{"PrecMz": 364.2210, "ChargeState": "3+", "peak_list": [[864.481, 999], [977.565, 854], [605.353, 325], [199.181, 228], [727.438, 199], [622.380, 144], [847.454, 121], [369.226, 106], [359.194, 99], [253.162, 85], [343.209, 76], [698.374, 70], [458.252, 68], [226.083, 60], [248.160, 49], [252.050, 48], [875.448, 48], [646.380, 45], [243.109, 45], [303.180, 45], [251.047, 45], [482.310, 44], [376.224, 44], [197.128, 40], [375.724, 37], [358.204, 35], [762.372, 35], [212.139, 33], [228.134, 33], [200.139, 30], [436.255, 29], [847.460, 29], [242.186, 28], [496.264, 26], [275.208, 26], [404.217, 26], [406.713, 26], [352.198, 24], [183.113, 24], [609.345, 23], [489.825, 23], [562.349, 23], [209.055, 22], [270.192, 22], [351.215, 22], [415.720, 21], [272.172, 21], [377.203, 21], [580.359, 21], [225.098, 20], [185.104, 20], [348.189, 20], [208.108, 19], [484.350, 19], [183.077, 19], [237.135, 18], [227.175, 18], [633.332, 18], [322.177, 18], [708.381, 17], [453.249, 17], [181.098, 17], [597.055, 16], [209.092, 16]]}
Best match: LINQPRPPR (0.99)
Mods: none | Elemental formula: C48H83N17O12 | Precursor error: +0.4 ppm | Bond coverage: 6 of 8 | Species: Saccharomyces cerevisiae | Measured neutral mass: 1089.641 Da
Fragment annotation: 199.181 a2 | 200.139 internal IN-CO | 227.175 b2 | 228.134 internal IN | 243.109 internal NQ | 272.172 y2 | 303.180 y5-NH3++ | 351.215 y3-H2O | 352.198 y3-NH3 | 369.226 y3 | 375.724 y6++ | 453.249 internal INQP | 496.264 internal NQPR | 605.353 y5-NH3 | 622.380 y5 | 847.454 y7-NH3 | 864.481 y7 | 977.565 y8

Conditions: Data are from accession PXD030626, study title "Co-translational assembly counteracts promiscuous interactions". The sample analysed here came from Saccharomyces cerevisiae. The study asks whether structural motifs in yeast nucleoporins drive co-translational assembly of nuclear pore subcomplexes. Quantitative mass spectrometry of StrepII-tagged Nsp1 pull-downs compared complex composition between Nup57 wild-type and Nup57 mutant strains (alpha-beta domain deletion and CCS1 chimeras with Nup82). Sample conditions: material: affinity pull-down eluate. Peptides were produced with trypsin as the protease. MS used: Orbitrap Fusion Lumos. Fragments with a clear isotope pattern were recalculated as singly charged ions.